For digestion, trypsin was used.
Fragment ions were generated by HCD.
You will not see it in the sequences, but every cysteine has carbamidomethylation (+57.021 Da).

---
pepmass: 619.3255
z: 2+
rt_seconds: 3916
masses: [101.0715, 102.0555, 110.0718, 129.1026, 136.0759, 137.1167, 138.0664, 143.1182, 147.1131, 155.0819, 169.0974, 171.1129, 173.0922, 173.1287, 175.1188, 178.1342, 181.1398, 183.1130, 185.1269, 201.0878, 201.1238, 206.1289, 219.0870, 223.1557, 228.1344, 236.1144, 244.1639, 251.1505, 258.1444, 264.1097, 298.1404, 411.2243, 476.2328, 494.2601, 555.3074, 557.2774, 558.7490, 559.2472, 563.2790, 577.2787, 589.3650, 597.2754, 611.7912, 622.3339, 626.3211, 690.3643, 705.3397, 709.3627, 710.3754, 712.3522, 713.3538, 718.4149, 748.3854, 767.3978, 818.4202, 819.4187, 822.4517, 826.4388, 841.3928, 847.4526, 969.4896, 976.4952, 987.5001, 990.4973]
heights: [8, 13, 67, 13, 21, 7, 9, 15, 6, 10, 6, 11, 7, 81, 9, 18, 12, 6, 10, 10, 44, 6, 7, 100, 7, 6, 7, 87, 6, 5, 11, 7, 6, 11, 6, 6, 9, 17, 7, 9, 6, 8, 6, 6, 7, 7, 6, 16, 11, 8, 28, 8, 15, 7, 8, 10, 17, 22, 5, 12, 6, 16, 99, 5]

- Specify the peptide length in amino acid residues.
  Residue count: 11.

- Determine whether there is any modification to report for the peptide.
  No modifications to list.

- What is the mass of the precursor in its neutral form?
  1236.636 Da; that is (m/z − 1.00728) times 2.

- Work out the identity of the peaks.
  y1 +K at 147.1131; y4 +AEE at 476.2328; y5 +T at 577.2787; y6 +L at 690.3643; y7 +E at 819.4187; y9 +PA at 987.5001; y9^2 at 494.2601; b2 +HL at 251.1505; y1-H2O at 129.1026; y2-H2O at 258.1444; y9-H2O at 969.4896; a2 at 223.1557; internal-PAE at 298.1404; internal-LPAE at 411.2243; imm E at 102.0555; imm H at 110.0718

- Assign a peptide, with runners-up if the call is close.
  HLPAELTAEEK
Reliability: confident

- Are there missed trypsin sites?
  Missed cleavages: none.

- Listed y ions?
  y1, y4, y5, y6, y7 and y9.